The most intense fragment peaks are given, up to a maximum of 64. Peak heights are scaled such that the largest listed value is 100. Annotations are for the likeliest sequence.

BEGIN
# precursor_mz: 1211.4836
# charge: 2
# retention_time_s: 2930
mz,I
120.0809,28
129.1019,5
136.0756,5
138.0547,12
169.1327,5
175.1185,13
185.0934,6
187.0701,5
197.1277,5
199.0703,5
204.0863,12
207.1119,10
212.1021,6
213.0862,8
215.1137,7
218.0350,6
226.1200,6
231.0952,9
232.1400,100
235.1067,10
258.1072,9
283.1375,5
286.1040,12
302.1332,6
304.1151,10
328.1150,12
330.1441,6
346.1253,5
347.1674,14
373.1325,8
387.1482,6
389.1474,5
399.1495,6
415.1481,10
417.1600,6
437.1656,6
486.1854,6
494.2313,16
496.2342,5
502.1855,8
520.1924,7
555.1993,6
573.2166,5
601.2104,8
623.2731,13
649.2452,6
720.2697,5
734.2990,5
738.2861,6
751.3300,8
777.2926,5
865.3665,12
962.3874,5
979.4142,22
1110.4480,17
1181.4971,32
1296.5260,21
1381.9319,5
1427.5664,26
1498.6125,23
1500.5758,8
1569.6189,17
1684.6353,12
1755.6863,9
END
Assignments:
175.1185: y1 +R
232.1400: y2 +G
347.1674: y3 +D
494.2313: y4 +F
623.2731: y5 +E
751.3300: y6 +Q
865.3665: y7 +N
979.4142: y8 +N
1110.4480: y9 +M
1181.4971: y10 +A
1296.5260: y11 +D
1427.5664: y12 +M
1498.6125: y13 +A
1569.6189: y14 +A
1684.6353: y15 +D
1755.6863: y16 +A
235.1067: b2 +FS
437.1656: b4 +SD
738.2861: b7 +TEA
215.1137: y2-NH3
330.1441: y3-NH3
734.2990: y6-NH3
962.3874: y8-NH3
520.1924: b5-H2O
649.2452: b6-H2O
720.2697: b7-H2O
207.1119: a2
187.0701: int AD
213.0862: int TE-H2O
231.0952: int TE
258.1072: int QE
302.1332: int TEA
346.1253: int DTE
387.1482: int EADA
389.1474: int DAAM
417.1600: int DTEA
120.0809: imm(F)
Assignment: FSSDTEADAAMDAMNNQEFDGR 0.99
Modifications: none; Chemical formula: C97H144N28O41S2; Precursor mass error: +1.7 ppm; Share of listed intensity explained: 73%; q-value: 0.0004

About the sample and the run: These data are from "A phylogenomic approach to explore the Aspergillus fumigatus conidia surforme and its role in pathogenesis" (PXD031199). Sample conditions: material: conidial surface peptides (trypsin shaving); medium: potato dextrose agar. Protein cleavage by trypsin. The instrument used was Q Exactive HF.